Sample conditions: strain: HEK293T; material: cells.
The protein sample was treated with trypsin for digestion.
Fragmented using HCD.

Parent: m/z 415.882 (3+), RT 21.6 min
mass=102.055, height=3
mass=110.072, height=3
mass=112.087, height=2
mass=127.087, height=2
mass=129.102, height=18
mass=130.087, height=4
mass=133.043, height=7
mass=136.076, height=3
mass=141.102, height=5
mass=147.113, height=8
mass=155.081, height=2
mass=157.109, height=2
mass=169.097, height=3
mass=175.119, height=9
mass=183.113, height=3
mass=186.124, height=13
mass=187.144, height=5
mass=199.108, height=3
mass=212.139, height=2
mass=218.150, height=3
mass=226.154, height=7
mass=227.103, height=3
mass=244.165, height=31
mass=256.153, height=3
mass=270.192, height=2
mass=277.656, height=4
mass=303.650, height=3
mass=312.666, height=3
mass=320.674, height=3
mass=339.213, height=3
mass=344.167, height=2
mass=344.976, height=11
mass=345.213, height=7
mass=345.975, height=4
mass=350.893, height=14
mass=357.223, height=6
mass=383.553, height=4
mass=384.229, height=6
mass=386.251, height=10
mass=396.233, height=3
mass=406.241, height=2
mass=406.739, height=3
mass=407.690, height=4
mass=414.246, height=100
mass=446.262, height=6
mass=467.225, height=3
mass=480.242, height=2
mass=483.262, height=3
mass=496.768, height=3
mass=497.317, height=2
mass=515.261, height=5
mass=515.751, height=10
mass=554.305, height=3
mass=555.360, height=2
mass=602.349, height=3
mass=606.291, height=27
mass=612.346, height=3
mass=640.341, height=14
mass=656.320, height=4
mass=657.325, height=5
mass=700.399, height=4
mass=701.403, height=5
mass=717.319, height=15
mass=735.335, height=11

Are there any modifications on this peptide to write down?
Yes, list carbamidomethylation on C7.

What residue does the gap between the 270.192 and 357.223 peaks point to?
The residue mass of serine (S) is 87.032, which matches the gap of 87.031.

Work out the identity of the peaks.
* 147.113 = y1 +K
* 244.165 = y2 +P
* 345.213 = y3 +T
* 446.262 = y4 +T
* 606.291 = y5 +C[Carbamidomethyl]
* 303.650 = y5^2
* 735.335 = y6 +E
* 270.192 = b2 +RI
* 357.223 = b3 +S
* 414.246 = b4 +G
* 256.153 = b5^2 +P
* 640.341 = b6 +E
* 320.674 = b6^2
* 129.102 = y1-H2O
* 130.087 = y1-NH3
* 226.154 = y2-H2O
* 717.319 = y6-H2O
* 407.690 = y7-H2O^2
* 127.087 = b2-NH3^2
* 339.213 = b3-H2O
* 396.233 = b4-H2O
* 386.251 = a4
* 612.346 = a6
* 155.081 = internal GP
* 199.108 = internal TP
* 227.103 = internal PE
* 102.055 = imm E
* 112.087 = imm R-NH3
* 133.043 = imm C(cam)

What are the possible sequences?
RISGPEC[Carbamidomethyl]TTPK
Est. probability: 0.99